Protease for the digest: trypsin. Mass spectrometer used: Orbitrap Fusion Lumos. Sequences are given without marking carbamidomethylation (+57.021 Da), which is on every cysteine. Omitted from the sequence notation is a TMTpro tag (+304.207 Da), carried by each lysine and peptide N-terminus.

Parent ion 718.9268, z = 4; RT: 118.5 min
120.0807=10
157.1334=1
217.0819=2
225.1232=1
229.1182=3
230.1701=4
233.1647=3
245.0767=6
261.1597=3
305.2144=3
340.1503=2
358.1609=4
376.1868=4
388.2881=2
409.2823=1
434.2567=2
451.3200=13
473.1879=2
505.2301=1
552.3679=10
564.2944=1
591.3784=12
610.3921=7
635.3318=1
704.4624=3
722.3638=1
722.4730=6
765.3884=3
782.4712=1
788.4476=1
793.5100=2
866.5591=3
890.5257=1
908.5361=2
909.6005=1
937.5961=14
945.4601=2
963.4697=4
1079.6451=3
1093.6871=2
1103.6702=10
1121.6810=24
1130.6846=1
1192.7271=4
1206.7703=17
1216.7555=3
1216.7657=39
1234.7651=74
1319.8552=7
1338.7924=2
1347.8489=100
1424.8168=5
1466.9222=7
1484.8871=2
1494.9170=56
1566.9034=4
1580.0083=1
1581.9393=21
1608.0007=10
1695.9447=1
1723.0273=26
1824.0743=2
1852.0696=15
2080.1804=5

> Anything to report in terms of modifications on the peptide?
None.

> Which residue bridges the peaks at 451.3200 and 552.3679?
With a residue mass of 101.0477, threonine (T) matches the gap of 101.0479.

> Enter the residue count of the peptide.
18 amino acid residues.

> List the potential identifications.
EKAPSIIFIDELDAIGTK
Confidence in the match: firm

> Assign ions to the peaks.
1347.85 (b7) | 1234.77 (b6) | 1494.92 (b8) | 1723.03 (b10) | 1121.68 (b5) | 1206.77 (a6) | 1852.07 (b11) | 937.60 (b3) | 451.32 (y1) | 591.38 (y3-H2O) | 552.37 (y2) | 1103.67 (b5-H2O) | 120.08 (immonium F) | 1608.00 (b9) | 1319.86 (a7) | 1466.92 (a8) | 722.47 (y4) | 245.08 (int(DE)) | 2080.18 (b13) | 376.19 (int(FID)) | 358.16 (int(IDE)) | 233.16 (int(IF-CO)) | 229.12 (int(ID)) | 866.56 (b2) | 704.46 (y4-H2O) | 305.21 (intact tag) | 1216.76 (b6-H2O) | 261.16 (int(IF)) | 908.54 (y6) | 1093.69 (a5) | 473.19 (int(DELD)) | 793.51 (y5) | 1824.07 (a11) | 217.08 (int(DE-CO)) | 340.15 (int(IDE-H2O)) | 434.26 (b1) | 505.23 (int(FIDE)) | 909.60 (a3) | 890.53 (y6-H2O) | 1580.01 (a9)

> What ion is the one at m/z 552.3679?
mz=552.3679; ion=y2; description=the last 2 residues (TK), charge 1+